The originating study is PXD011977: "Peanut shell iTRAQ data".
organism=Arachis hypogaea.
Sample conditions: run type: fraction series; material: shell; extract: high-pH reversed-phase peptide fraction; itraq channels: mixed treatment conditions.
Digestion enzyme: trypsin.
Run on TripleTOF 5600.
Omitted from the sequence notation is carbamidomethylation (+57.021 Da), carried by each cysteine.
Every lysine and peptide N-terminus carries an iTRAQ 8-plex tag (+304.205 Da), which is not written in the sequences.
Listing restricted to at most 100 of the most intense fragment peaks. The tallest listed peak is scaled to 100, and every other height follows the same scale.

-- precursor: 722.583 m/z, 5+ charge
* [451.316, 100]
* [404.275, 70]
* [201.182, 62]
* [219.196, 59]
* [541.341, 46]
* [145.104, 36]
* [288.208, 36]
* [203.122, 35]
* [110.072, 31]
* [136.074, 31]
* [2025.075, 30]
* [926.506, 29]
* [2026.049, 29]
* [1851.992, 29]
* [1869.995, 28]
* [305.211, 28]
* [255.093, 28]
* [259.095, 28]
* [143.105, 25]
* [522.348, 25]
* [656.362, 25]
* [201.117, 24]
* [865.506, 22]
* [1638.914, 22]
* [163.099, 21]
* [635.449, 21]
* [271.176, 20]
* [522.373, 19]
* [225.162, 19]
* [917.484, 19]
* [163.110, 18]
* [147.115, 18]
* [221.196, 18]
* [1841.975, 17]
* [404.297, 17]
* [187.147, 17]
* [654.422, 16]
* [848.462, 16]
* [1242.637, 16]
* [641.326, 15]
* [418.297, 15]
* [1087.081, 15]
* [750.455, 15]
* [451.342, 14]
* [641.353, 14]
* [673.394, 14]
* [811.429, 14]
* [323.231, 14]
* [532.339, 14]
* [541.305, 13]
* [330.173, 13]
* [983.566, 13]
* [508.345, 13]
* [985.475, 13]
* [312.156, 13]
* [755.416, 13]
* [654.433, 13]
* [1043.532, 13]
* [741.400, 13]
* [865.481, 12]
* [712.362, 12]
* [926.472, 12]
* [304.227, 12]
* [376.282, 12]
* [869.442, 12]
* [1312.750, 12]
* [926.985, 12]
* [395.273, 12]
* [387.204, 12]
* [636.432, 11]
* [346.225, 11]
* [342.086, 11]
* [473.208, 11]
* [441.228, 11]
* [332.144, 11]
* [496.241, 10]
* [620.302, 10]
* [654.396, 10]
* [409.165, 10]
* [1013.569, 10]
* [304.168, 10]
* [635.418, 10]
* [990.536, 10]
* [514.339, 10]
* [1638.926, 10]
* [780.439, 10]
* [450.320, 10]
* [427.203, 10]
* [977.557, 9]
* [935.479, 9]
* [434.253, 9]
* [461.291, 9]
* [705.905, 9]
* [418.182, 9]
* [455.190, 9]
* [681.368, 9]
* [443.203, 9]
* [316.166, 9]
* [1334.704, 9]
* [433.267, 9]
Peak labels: 451.316 y1 +K, 522.348 y2 +A, 635.449 y3 +L, 750.455 y4 +D, 865.481 y5 +N(deam), 1043.532 y17^2+, 404.275 b1 +V, 541.341 b2 +H, 271.176 b2^2+, 654.422 b3 +I, 983.566 b6 +LTD, 656.362 b9^2+ +GRD, 705.905 b10^2+ +V, 1638.914 b12 +LD, 848.462 b13^2+ +G, 1869.995 b15 +SS, 2026.049 b17 +VG, 1087.081 b18^2+ +F, 1851.992 b15-18, 926.506 b15-18^2+, 926.985 b15-17^2+, 1242.637 b21-18^2+, 376.282 a1, 110.072 immonium H, 305.211 tag ion
Match: VHILTDGRDVLDGSSVGFVETLEN(deam)DLAK - 90%; or VHILTDGRDVLDGSSVGFVETLENDLAK at M+1 - 5%
Deamidation and a 13C precursor both add about 1 Da.
Molecular formula: C144[13C]14H258N40[15N]2O53 | Calculated mass: 3607.9195 Da | Intensity explained: 35% | Cleavages seen: 17 of 27